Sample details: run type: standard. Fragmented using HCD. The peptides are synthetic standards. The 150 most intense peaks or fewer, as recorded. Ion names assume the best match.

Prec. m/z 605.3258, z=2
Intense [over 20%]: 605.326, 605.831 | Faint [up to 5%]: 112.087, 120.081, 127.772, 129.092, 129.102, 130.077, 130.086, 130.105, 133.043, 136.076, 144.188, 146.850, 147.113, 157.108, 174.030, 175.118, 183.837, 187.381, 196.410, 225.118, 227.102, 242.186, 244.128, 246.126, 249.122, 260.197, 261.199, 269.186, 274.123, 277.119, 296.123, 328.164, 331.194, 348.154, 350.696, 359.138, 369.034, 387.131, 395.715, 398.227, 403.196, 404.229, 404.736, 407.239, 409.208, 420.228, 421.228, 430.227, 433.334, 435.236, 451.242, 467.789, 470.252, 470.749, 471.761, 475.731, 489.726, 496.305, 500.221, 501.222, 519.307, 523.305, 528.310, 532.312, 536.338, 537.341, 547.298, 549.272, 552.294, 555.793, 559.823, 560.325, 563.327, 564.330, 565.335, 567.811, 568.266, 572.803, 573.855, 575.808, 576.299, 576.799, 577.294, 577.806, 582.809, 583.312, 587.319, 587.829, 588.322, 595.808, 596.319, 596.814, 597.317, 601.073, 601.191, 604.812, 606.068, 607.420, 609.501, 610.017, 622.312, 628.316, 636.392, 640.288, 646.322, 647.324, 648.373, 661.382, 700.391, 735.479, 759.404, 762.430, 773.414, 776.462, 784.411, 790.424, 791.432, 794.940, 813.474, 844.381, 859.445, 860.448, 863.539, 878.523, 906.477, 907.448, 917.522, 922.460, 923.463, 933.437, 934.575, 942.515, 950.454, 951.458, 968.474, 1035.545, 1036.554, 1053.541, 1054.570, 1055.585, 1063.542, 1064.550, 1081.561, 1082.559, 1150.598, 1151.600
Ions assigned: 112.087 is imm(R-NH3) | 120.081 is imm(F) | 129.102 is y1-H2O | 130.086 is y1-NH3 | 130.105 is y1-H2O 13C | 133.043 is imm(C(cam)) | 147.113 is y1 | 227.102 is int(PE) | 242.186 is y2-H2O | 246.126 is int(C(cam)L-CO) | 260.197 is y2 | 261.199 is y2 13C | 274.123 is int(C(cam)L) | 331.194 is b5^2 | 387.131 is int(PEC(cam)) | 395.715 is b6^2 | 403.196 is y3-NH3 | 420.228 is y3 | 421.228 is y3 13C | 451.242 is b3 | 475.731 is b7^2 | 500.221 is int(IPEC(cam)) | 501.222 is int(IPEC(cam)) 13C | 536.338 is a4 | 537.341 is a4 13C | 547.298 is b4-NH3 | 549.272 is y4 | 564.330 is b4 | 565.335 is b4 13C | 596.319 is precursor-H2O^2 | 596.814 is precursor-NH3^2 | 597.317 is precursor-NH3^2 13C | 605.326 is precursor^2 | 605.831 is precursor^2 13C | 628.316 is y5-H2O | 646.322 is y5 | 647.324 is y5 13C | 661.382 is b5 | 759.404 is y6 | 762.430 is a6 | 790.424 is b6 | 791.432 is b6 13C | 906.477 is y7 | 922.460 is a7 | 923.463 is a7 13C | 950.454 is b7 | 951.458 is b7 13C | 1035.545 is a8 | 1036.554 is a8 13C | 1053.541 is y8 | 1063.542 is b8 | 1064.550 is b8 13C
Sequences that fit:
1. RFFIPEC(cam)LK | high, 99%
Modified residues: carbamidomethylation on C7 | Elemental formula: C57H88N14O13S | Calculated monoisotopic mass: 1208.6376 Da | Precursor mass error: -0.5 ppm | Share of listed intensity explained: 89% | Cleavages seen: 8 of 8 | Order not fixed by the main ion series: none